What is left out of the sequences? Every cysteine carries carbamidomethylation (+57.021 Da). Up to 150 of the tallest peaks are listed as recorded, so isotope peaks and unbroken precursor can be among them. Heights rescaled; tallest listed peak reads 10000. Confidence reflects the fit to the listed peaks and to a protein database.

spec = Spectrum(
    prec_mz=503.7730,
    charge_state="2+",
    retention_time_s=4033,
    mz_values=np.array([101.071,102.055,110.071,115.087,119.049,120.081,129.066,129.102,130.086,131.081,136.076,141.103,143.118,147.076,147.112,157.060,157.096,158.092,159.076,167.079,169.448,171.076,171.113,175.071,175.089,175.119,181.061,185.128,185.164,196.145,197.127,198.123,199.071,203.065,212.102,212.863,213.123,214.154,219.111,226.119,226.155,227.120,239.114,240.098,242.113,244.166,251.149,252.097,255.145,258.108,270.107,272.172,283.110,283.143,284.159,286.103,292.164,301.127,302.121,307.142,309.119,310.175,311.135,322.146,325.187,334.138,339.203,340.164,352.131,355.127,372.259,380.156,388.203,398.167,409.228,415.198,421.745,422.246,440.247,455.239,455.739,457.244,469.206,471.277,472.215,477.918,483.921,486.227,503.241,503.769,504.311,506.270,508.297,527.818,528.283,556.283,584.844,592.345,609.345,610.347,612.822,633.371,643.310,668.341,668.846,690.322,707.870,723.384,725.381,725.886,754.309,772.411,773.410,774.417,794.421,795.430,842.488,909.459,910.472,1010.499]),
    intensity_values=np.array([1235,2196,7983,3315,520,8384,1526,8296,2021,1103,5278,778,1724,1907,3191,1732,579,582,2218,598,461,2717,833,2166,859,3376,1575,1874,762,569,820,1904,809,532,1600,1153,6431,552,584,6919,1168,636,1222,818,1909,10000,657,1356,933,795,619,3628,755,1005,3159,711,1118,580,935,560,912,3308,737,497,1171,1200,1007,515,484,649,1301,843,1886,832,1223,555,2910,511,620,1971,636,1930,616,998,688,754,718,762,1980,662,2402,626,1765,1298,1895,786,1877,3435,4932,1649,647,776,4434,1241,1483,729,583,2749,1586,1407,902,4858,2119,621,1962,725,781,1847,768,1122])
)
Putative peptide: (fo)-ALAMGYKPK, 80%
Neutral mass: 1005.531 Da
Labelled peaks: 244.166: y2, 129.102: y1-H2O, 213.123: b2, 136.076: immonium Y, 592.345: y5, 147.112: y1, 284.159: b3, 723.384: y6, 130.086: y1-NH3, 794.421: y7, 185.128: a2, 372.259: y3, 226.155: y2-H2O, 795.430: y7 iso1, 503.769: precursor^2, 415.198: b4, 352.131: int. MGY

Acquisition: The sample originates from Mus musculus. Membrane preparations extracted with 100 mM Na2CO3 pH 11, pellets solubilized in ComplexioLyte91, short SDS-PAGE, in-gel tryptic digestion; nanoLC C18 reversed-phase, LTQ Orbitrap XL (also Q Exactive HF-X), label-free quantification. Sample conditions: genotype: wild type; material: heart; extract: integral membrane fraction (carbonate-extracted); time: adult. Proteins were digested with trypsin.